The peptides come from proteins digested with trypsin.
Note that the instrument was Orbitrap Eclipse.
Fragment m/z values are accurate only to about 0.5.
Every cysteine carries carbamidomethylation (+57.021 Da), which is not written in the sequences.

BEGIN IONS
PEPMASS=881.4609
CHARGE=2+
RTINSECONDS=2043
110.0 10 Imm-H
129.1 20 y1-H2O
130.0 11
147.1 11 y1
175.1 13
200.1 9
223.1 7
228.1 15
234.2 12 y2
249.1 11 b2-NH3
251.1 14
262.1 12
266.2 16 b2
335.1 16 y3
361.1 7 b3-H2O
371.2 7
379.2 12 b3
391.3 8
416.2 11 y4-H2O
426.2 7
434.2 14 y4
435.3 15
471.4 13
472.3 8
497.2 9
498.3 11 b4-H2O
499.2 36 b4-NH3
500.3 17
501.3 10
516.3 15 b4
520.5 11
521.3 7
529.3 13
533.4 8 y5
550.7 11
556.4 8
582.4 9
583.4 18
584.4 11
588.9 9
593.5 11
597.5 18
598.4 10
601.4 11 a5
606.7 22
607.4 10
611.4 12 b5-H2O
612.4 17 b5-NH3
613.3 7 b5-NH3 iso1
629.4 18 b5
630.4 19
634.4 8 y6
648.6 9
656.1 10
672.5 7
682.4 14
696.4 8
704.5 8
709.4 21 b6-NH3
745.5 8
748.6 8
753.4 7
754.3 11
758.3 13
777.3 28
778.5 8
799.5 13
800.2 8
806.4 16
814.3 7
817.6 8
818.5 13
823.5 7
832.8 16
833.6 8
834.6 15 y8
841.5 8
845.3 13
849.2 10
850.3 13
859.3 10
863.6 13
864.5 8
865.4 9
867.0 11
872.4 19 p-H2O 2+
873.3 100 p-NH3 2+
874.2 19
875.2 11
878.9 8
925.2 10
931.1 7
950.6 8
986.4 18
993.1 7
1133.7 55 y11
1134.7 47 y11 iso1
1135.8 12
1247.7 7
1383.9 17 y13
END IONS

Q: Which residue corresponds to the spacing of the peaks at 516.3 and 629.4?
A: Subtraction gives 113.1, which matches the residue mass of leucine or isoleucine (L/I) (113.1).

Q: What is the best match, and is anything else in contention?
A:
1. QHLHLPSDEATVVTSK [very high]

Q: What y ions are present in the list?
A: y1, y2, y3, y4, y5, y6, y8, y11 and y13.